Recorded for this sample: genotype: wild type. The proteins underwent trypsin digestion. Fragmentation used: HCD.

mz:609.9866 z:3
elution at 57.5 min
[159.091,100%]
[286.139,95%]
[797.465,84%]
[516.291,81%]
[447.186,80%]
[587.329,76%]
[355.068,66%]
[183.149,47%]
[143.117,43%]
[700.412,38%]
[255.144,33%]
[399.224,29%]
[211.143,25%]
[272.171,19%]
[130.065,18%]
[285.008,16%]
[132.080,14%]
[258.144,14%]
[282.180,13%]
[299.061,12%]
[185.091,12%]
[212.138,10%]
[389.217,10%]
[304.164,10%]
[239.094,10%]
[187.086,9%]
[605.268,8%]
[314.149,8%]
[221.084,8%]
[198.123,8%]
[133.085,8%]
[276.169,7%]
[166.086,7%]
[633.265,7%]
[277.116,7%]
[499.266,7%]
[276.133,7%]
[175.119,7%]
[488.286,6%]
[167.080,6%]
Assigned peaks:
143.117,a1
159.091,immonium W
167.080,int PS-H2O
175.119,y1
183.149,int IP-CO
185.091,int PS
211.143,int IP
255.144,y2-NH3
258.144,a2
272.171,y2
282.180,int PIA
286.139,b2
399.224,b3
447.186,int PSFD
499.266,y4-NH3
516.291,y4
587.329,y5
633.265,int PSFDW
700.412,y6
797.465,y7
Assignment: (cam)-IDIPSFDWPIAPFPR
Chance of being right: 70%
Next best: none of these (prob. 30%)